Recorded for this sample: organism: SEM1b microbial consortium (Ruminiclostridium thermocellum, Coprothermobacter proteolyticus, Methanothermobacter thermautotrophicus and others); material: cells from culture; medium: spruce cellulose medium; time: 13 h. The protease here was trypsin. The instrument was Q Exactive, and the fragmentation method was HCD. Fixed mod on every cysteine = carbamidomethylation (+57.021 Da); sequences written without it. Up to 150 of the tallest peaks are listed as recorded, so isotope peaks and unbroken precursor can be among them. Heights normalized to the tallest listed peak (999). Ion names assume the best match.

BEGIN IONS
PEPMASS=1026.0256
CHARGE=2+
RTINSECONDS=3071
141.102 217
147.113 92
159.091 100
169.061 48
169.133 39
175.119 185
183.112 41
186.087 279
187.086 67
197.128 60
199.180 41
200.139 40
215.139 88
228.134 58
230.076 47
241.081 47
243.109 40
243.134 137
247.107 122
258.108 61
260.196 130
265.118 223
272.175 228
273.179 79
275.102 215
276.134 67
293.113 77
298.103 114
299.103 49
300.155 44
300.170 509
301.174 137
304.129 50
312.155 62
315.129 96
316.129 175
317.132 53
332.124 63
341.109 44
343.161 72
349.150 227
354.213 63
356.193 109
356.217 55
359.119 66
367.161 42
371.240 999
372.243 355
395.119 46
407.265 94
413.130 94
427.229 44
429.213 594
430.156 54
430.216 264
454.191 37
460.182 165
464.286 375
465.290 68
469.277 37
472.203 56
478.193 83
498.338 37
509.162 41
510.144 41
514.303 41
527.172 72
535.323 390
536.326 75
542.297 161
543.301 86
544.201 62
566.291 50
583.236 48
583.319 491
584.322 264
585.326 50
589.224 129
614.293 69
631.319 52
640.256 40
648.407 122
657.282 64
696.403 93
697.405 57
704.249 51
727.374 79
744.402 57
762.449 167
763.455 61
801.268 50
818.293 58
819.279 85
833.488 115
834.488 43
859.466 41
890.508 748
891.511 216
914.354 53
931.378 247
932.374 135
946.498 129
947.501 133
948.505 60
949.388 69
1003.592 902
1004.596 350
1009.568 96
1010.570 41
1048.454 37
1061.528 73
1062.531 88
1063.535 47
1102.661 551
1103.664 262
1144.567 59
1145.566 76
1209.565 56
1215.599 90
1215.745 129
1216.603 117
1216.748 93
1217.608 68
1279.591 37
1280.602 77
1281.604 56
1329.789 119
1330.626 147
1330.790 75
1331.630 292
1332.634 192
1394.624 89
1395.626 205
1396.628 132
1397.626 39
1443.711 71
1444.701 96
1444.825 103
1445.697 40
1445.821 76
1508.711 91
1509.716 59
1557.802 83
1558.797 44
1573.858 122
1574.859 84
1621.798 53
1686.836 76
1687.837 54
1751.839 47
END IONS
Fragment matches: y1 (147.113), y2 (260.196), y3 (407.265), y4 (464.286), y5 (535.323), y6 (648.407), y7 (762.449), y8 (833.488), y9 (890.508), y10 (1003.592), y11 (1102.661), y12 (1215.745), y13 (1329.789), y14 (1444.825), y15 (1573.858), b2 (293.113), b4 (478.193), b8 (949.388), b9 (1048.454), b2-H2O (275.102), b3-H2O (332.124), b4-H2O (460.182), b5-H2O (589.224), b6-H2O (704.249), b7-H2O (818.293), b7-NH3 (819.279), b8-H2O (931.378), a2 (265.118), GAN internal (243.109), AGF internal (276.134), GQE internal (315.129), EDN-H2O internal (341.109), DNL internal (343.161), YGQ internal (349.150), LGAN internal (356.193), EDN internal (359.119), GQED internal (430.156), EDNL internal (472.203), y4 M+1 (465.290), y5 M+1 (536.326), y7 M+1 (763.455), y8 M+1 (834.488), y9 M+1 (891.511), b8-H2O M+1 (932.374), y10 M+1 (1004.596), y11 M+1 (1103.664), y12 M+1 (1216.748), y13 M+1 (1330.790), y14 M+1 (1445.821), y15 M+1 (1574.859)
Ranking:
  EYGQEDNLVLGANIAGFLK (prob. 0.99)
Modifications: none
Molecular formula: C92H143N23O30
Mass error: -0.2 ppm
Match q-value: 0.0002
Measured neutral mass: 2050.037 Da
Order not fixed by the main ion series: E1-Y2, G3-Q4
Further peaks fit a co-eluting peptide: IWELIDAM[Oxidation]DSYIPDPVR [z=2] - y1 (175.119), b2 (300.170), y3 (371.240), b3 (429.213), b4 (542.297), y5 (583.319), y6 (696.403), y7 (859.466), y8 (946.498), y9 (1061.528), y11 (1279.591), y12 (1394.624)